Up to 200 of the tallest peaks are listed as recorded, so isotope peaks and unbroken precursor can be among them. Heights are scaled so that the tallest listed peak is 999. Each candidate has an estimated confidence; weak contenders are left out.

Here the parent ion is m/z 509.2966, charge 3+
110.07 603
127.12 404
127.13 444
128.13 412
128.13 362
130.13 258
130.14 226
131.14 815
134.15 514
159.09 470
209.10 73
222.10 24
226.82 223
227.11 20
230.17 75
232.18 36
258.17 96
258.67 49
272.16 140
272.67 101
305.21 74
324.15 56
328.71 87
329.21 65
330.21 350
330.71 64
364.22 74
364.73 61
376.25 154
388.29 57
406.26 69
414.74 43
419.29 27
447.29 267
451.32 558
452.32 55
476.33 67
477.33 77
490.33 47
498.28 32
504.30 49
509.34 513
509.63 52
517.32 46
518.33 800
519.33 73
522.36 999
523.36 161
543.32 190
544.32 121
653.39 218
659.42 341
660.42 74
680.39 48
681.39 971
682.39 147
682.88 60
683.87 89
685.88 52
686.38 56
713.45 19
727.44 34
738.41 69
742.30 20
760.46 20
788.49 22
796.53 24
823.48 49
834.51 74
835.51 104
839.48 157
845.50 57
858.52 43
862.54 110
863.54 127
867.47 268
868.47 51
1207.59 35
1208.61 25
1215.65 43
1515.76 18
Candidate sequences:
1. (tmtpro)-AAAYWHAK(tmtpro), confident, 99%
Modifications: a TMTpro tag on the N-terminus and a TMTpro tag on K8
Elemental formula: C60[13C]14H110N14[15N]4O16
Mass error: -1.2 ppm
Intensity explained: 75%
Bonds covered: 7 of 7
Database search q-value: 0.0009
Identified fragments: H immonium = 110.07; reporter ion = 127.12; reporter ion = 127.13; reporter ion = 128.13; reporter ion = 128.13; reporter ion = 130.13; reporter ion = 130.14; reporter ion = 131.14; reporter ion = 134.15; W immonium = 159.09; int(HA) = 209.10; tag ion = 305.21; int(WH) = 324.15; y3^2 = 330.21; y3^2 isotope = 330.71; b1 = 376.25; y4-NH3^2 = 414.74; a2 = 419.29; b2 = 447.29; y1 = 451.32; y1 isotope = 452.32; a3 = 490.33; b3 = 518.33; b3 isotope = 519.33; y2 = 522.36; y2 isotope = 523.36; a4 = 653.39; y3 = 659.42; y3 isotope = 660.42; b4 = 681.39; b4 isotope = 682.39; a5 = 839.48; y4 = 845.50; b5 = 867.47; b5 isotope = 868.47

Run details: The digestion used trypsin. The mass spectrometer was Orbitrap Fusion Lumos.